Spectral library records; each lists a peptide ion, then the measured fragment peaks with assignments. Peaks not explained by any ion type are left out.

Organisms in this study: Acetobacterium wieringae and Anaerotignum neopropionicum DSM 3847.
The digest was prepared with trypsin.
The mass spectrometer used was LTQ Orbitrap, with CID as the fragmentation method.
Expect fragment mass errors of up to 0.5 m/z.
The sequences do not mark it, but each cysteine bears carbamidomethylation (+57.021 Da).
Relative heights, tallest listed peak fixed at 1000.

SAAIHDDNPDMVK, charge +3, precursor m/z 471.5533
295.21 | 57 y5^2; 535.72 | 55 y9^2; 589.36 | 88 y5; 592.45 | 145 y10^2; 627.98 | 1000 y11^2; 824.43 | 30 b8
Certainty: confident, 99%